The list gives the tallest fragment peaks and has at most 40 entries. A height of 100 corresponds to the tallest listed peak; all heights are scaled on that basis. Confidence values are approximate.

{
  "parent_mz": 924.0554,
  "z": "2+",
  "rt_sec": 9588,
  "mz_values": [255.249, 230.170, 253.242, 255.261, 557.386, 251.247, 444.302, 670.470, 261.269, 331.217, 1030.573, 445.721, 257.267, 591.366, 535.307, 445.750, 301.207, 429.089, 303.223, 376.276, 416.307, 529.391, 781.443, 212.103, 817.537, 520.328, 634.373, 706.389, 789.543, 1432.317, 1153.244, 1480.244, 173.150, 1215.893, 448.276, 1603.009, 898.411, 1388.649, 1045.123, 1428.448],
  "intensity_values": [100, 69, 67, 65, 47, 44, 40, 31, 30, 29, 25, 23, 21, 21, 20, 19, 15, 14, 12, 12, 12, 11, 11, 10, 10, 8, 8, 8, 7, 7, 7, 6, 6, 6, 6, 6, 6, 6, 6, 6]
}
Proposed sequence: [+229.1629]-TLILFPNIDAGSK[+229.1629] 99%
PTMs: a TMT 6/10/11-plex tag on the N-terminus and a TMT 6/10/11-plex tag on K13 | Monoisotopic mass: 1846.0970 Da | Precursor mass error: -0.4 ppm | Intensity explained: 40% | Bonds covered: 9 of 12 | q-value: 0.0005
Fragment assignments: 376.276 -> y1, 520.328 -> y3, 591.366 -> y4, 706.389 -> y5, 1030.573 -> y8, 331.217 -> b1, 444.302 -> b2, 557.386 -> b3, 670.470 -> b4, 817.537 -> b5, 303.223 -> a1, 416.307 -> a2, 529.391 -> a3, 789.543 -> a5, 230.170 -> whole tag

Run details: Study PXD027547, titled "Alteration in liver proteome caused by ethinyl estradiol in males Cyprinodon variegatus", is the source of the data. organism=Cyprinodon variegatus. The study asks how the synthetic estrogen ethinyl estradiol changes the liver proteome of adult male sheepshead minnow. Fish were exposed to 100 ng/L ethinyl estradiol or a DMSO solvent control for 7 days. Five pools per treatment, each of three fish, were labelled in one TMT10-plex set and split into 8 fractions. Peptides were produced with trypsin as the protease. Spectrometer: LTQ Orbitrap Elite.